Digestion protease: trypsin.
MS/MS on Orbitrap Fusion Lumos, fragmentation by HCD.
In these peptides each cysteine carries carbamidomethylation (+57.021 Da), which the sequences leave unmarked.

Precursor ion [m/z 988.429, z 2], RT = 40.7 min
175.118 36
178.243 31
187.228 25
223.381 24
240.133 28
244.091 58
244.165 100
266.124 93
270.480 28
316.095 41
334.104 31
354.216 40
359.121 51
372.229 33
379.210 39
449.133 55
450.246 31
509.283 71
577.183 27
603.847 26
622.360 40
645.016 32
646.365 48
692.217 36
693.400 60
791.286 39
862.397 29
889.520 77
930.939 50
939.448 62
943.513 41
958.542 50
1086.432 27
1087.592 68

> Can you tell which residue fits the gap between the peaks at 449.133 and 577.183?
The peaks are 128.050 apart, matching glutamine (Q) with residue mass 128.059.

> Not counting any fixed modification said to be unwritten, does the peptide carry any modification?
Yes, this peptide carries phosphorylation on S9.

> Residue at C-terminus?
Lysine, symbol K.

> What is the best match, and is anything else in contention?
DSMDQDVES(+79.97)PVAIHQPK
Estimated confidence: confident
Other candidates: n/a

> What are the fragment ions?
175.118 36 ?
178.243 31 ?
187.228 25 ?
223.381 24 ?
240.133 28 ?
244.091 58 int(DQ)
244.165 100 y2
266.124 93 int(HQ)
270.480 28 ?
316.095 41 b3-H2O
334.104 31 b3
354.216 40 ?
359.121 51 int(DQD)
372.229 33 y3
379.210 39 int(IHQ)
449.133 55 b4
450.246 31 int(AIHQ)
509.283 71 y4
577.183 27 b5
603.847 26 ?
622.360 40 y5
645.016 32 ?
646.365 48 int(PVAIHQ)
692.217 36 b6
693.400 60 y6
791.286 39 b7
862.397 29 ?
889.520 77 y8
930.939 50 ?
939.448 62 parent-H3PO4++
943.513 41 ?
958.542 50 y9-H3PO4
1086.432 27 ?
1087.592 68 y10-H3PO4

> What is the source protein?
G protein-activated inward rectifier potassium channel 2 (Kcnj6, P48542), residues 17 to 33.

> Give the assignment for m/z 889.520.
Ion: y8. m/z: 889.520. Corresponds to the last 8 residues (PVAIHQPK), charge 1+.